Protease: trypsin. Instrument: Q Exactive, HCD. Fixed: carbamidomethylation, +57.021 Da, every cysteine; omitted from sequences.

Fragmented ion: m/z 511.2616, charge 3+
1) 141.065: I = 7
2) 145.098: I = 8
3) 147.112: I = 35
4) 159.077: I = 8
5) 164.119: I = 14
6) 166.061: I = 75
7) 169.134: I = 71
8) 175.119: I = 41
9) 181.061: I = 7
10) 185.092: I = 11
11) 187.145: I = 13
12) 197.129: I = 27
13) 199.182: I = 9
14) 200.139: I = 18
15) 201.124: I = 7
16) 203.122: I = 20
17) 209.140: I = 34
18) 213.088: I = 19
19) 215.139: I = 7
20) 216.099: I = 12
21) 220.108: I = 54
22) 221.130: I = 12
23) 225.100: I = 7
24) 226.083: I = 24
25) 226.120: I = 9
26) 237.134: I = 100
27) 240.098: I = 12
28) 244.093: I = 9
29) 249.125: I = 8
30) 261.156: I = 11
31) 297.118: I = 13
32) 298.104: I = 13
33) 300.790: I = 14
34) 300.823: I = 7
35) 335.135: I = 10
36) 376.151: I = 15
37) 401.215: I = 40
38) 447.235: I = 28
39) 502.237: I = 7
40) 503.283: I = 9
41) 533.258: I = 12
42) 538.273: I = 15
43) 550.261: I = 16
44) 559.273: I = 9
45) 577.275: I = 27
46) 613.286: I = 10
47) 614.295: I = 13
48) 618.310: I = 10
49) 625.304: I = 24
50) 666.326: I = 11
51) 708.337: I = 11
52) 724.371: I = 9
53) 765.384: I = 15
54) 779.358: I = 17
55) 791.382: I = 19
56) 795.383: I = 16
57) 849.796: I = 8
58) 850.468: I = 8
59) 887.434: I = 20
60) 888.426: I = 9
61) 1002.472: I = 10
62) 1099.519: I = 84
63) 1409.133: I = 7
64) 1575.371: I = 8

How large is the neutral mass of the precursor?
Subtract 1.00728 from the m/z and multiply the result by 3: 1530.763 Da.

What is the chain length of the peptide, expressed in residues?
It has 13 residues.

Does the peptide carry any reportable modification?
No modifications to list.

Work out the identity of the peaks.
  175.119 y1
  401.215 y3
  538.273 y4
  625.304 y5
  724.371 y6
  887.434 y7
  1002.472 y8
  1099.519 y9
  550.261 y9++
  237.134 b2
  708.337 y12-NH3++
  209.140 a2
  376.151 int(PDY)

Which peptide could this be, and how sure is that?
VHPVPDYVSHPER
Assignment confidence: confident

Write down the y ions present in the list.
y1, y3, y4, y5, y6, y7, y8 and y9.

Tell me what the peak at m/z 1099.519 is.
At m/z 1099.519: y9, corresponding to the last 9 residues (PDYVSHPER), charge 1+.

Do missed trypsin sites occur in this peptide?
None present.